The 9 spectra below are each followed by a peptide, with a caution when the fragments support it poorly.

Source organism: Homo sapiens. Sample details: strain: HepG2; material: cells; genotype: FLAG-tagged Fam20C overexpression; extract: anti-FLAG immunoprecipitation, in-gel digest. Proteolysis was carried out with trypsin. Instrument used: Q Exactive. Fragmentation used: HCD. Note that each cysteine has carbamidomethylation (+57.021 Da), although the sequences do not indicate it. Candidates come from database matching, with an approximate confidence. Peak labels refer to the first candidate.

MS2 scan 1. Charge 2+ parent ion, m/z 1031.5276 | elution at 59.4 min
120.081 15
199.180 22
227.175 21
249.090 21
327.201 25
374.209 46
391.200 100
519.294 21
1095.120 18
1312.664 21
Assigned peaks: F immonium at 120.081, a2 at 199.180, b2 at 227.175, internal-M[Oxidation]T at 249.090, y3-CH4SO at 327.201, b3 at 374.209, y3 at 391.200, y4 at 519.294, y11 at 1312.664
Best candidate: LIM[Oxidation]TFQNYGQALFKPM[Oxidation]K (fairly high, 90%)
Mods: oxidation on M3 and oxidation on M16
Molecular formula: C95H148N22O25S2
Cleavages seen: 5 of 16

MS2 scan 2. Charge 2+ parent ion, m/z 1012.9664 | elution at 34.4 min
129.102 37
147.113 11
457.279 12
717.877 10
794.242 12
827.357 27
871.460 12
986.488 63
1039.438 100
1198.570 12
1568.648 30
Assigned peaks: y1-H2O at 129.102, y1 at 147.113, b4 at 457.279, y6 at 827.357, b7 at 871.460, b8 at 986.488, y8 at 1039.438, b10 at 1198.570, y12 at 1568.648
Best candidate: KKAEWEVDPDYCEEVK (fairly high, 90%)
Mods: only the fixed ones
Molecular formula: C89H133N21O31S
Cleavages seen: 5 of 15

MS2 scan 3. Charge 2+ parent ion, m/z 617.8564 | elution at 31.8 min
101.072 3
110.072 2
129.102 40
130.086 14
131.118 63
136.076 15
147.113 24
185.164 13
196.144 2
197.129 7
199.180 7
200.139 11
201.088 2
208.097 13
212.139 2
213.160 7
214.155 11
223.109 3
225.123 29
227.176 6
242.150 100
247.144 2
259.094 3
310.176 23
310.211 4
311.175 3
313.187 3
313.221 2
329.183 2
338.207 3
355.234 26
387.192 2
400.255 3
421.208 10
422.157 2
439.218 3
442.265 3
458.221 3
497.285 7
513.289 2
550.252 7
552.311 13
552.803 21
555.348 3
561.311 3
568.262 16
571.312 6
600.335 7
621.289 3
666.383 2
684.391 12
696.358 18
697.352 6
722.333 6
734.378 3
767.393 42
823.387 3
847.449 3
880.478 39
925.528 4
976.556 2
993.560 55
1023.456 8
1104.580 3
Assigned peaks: Q immonium at 101.072, y1-H2O at 129.102, y1-NH3 at 130.086, Y immonium at 136.076, y1 at 147.113, internal-LL-CO at 199.180, internal-AK at 200.139, a2 at 214.155, b2-NH3 at 225.123, internal-LL at 227.176, b2 at 242.150, internal-EE at 259.094, y2 at 310.176, internal-LAK at 313.221, internal-AKE at 329.183, b3-NH3 at 338.207, b3 at 355.234, y3-H2O at 421.208, internal-EEY at 422.157, y3 at 439.218, internal-LAKE at 442.265, y8²⁺ at 497.285, y4-H2O at 550.252, y9-H2O²⁺ at 552.311, y9-NH3²⁺ at 552.803, y9²⁺ at 561.311, y4 at 568.262, y5 at 696.358, y6 at 767.393, y7 at 880.478, b8 at 925.528, y8 at 993.560
Best candidate: LQLLAKEEYK (high, 99%)
Mods: none
Molecular formula: C57H95N13O17
Cleavages seen: 9 of 9

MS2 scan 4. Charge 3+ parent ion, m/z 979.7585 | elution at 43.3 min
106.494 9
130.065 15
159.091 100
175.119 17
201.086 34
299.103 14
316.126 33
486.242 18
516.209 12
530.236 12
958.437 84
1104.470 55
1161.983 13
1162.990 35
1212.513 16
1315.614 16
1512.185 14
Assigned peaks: W immonium at 159.091, y1 at 175.119, b2 at 201.086, internal-EW at 316.126, y4 at 486.242, b4 at 516.209, y9²⁺ at 530.236, y8 at 958.437, y18²⁺ at 1104.470, y19²⁺ at 1161.983, y11 at 1315.614
Best candidate: AEWEVDPDYCEEVKQTPPYDSSHR (fairly high, 90%)
Mods: only the fixed ones
Molecular formula: C127H181N33O46S
Cleavages seen: 9 of 23

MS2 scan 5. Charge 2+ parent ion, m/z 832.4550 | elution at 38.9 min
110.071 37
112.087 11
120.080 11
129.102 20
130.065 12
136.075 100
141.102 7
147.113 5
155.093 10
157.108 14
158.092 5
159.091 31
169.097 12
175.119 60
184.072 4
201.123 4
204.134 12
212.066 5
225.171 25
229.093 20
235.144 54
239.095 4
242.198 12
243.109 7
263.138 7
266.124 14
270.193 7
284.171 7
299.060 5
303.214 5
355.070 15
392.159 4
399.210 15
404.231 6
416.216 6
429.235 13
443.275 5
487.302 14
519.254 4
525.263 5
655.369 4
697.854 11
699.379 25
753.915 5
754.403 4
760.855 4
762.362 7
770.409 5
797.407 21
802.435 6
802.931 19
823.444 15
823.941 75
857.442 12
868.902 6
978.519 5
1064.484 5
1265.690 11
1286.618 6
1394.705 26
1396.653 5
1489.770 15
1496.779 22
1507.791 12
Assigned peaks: H immonium at 110.071, R-NH3 immonium at 112.087, F immonium at 120.080, y1-H2O at 157.108, y1-NH3 at 158.092, y1 at 175.119, a2 at 242.198, b2 at 270.193, y3 at 399.210, y12²⁺ at 697.854, y13²⁺ at 754.403, precursor-H2O²⁺ at 823.444, precursor-NH3²⁺ at 823.941, y8 at 978.519, b11 at 1265.690, y12 at 1394.705, b13 at 1489.770, y13 at 1507.791
Best candidate: RLPAFTLSHLESHR (fairly high, 90%)
Mods: none
Molecular formula: C74H118N24O20
Cleavages seen: 5 of 13

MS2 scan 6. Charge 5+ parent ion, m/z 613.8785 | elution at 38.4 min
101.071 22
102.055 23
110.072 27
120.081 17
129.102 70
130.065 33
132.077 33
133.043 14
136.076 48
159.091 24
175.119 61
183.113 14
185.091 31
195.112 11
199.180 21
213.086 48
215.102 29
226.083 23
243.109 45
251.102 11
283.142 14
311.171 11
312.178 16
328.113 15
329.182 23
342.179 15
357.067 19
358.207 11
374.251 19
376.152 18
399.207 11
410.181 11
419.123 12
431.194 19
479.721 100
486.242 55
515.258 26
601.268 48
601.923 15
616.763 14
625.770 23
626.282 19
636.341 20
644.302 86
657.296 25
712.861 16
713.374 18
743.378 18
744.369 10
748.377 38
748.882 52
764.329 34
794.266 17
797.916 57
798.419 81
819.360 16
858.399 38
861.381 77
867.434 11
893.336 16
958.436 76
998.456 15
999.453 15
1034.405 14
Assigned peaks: Q immonium at 101.071, E immonium at 102.055, H immonium at 110.072, C(cam) immonium at 133.043, Y immonium at 136.076, W immonium at 159.091, y1 at 175.119, b2-NH3 at 183.113, internal-DP-CO at 185.091, internal-PP at 195.112, internal-DP at 213.086, internal-VD at 215.102, b3-H2O at 311.171, y2 at 312.178, internal-DPD at 328.113, b3 at 329.182, internal-KQT at 358.207, internal-PDY at 376.152, y3 at 399.207, internal-CEE at 419.123, y7²⁺ at 431.194, y8²⁺ at 479.721, y4 at 486.242, b4 at 515.258, y5 at 601.268, b5 at 644.302, b6 at 743.378, y6 at 764.329, internal-PDYCEE at 794.266, b7 at 858.399, y7 at 861.381, y8 at 958.436, y16²⁺ at 998.456
Best candidate: KAEWEVDPDYCEEVKQTPPYDSSHR (high, 99%)
Mods: only the fixed ones
Molecular formula: C133H193N35O47S
Cleavages seen: 14 of 24

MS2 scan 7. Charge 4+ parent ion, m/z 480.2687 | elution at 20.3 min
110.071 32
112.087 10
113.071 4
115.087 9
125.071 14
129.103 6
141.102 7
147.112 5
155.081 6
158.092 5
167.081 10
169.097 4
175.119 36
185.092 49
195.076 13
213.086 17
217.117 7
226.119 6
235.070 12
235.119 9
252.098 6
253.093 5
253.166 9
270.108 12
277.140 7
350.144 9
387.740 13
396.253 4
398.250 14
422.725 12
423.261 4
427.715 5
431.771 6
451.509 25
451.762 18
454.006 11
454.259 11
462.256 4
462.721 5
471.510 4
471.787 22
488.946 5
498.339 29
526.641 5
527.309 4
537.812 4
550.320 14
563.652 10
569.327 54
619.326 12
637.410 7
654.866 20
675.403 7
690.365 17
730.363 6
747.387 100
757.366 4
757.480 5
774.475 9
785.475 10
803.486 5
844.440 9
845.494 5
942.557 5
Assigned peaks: H immonium at 110.071, R-NH3 immonium at 112.087, internal-PA-CO at 141.102, internal-PG at 155.081, y1-NH3 at 158.092, internal-PA at 169.097, y1 at 175.119, a2 at 185.092, b2-H2O at 195.076, b2 at 213.086, internal-PGA at 226.119, internal-PH at 235.119, b3-H2O at 252.098, internal-HD at 253.093, b3 at 270.108, internal-PHD at 350.144, y6-NH3²⁺ at 387.740, y6²⁺ at 396.253, internal-GALR at 398.250, b8²⁺ at 422.725, y7-NH3²⁺ at 423.261, y7²⁺ at 431.771, y16⁴⁺ at 451.509, y16⁴⁺ iso1 at 451.762, internal-PAHR at 462.256, y8-NH3²⁺ at 471.787, y12³⁺ at 488.946, y4 at 498.339, y13³⁺ at 526.641, y9²⁺ at 537.812, y14³⁺ at 550.320, y15³⁺ at 569.327, y5-NH3 at 637.410, y11²⁺ at 654.866, y6-NH3 at 774.475, b8 at 844.440, y8-NH3 at 942.557
Best candidate: DPGALRPHDPAHRPLLR (high, 99%)
Mods: none
Molecular formula: C84H136N30O22
Cleavages seen: 11 of 16

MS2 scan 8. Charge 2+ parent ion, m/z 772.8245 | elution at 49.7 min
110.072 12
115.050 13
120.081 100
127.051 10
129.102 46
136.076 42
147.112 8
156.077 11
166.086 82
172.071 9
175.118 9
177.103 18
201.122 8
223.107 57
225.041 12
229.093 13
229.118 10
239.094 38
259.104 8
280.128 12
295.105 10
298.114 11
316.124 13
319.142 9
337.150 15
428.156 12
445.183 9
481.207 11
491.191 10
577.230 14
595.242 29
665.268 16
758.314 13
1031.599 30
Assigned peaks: no assignments
Best candidate: unidentified

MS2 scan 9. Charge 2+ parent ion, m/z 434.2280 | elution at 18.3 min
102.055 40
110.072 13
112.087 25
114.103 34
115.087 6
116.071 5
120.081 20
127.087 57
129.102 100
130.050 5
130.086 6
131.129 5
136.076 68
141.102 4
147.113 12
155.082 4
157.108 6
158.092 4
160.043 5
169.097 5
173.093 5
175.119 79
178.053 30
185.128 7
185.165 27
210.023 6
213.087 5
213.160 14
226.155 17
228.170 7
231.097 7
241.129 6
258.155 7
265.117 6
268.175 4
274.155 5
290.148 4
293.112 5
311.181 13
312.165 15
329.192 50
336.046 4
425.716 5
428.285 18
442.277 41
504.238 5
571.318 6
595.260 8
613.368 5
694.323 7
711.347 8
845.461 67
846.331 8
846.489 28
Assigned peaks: no assignments
Best candidate: no reliable match